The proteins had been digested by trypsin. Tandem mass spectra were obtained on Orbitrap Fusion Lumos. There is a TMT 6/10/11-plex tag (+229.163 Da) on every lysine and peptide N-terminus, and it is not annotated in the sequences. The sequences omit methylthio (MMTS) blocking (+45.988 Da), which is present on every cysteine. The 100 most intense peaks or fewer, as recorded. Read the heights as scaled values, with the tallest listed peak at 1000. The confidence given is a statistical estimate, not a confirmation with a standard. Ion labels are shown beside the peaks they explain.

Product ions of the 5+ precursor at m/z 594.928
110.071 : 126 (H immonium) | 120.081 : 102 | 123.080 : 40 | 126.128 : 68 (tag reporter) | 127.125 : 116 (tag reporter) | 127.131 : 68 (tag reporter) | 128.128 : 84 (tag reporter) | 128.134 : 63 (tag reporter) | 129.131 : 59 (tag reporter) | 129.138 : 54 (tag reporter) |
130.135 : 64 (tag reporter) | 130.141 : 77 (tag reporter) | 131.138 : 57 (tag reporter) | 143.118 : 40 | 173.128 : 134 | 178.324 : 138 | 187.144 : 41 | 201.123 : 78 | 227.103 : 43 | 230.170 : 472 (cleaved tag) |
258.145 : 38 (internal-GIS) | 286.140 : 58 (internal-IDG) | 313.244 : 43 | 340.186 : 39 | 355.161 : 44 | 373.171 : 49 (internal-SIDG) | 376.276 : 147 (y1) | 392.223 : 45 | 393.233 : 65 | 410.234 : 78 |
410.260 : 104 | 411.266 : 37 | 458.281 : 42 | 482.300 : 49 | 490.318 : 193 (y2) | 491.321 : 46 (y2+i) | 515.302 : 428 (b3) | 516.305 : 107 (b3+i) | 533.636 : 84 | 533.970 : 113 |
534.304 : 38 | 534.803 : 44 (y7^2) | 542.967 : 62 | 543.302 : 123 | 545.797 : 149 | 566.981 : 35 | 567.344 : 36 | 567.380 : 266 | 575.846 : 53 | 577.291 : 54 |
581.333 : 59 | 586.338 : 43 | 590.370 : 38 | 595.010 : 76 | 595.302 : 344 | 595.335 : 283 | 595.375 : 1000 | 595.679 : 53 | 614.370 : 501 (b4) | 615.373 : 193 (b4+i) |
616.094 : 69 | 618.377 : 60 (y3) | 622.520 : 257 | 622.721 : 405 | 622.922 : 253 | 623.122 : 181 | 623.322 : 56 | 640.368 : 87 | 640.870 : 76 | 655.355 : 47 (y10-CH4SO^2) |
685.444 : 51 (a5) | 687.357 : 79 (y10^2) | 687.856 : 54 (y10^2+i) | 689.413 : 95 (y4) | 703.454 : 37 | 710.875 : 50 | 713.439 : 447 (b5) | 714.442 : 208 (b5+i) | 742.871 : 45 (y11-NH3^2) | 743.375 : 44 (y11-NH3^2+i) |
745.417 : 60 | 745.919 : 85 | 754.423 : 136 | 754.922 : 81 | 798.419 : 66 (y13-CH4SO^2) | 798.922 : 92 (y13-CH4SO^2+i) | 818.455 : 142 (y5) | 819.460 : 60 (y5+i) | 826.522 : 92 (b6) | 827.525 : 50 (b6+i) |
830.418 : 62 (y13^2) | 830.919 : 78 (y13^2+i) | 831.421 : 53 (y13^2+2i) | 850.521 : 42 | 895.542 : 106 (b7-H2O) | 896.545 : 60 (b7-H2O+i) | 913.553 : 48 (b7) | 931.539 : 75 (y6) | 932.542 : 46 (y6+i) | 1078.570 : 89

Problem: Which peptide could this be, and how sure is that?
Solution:
  IGDVVLSIDGISAQGM[Oxidation]THLEAQNK	99%

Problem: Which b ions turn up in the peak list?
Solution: b3, b4, b5, b6 and b7.

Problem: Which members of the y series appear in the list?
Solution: y1, y2, y3, y4, y5, y6, y7, y10 and y13.

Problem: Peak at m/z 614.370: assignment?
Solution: Assignment for m/z 614.370: b4, i.e. the first 4 residues (IGDV), charge 1+.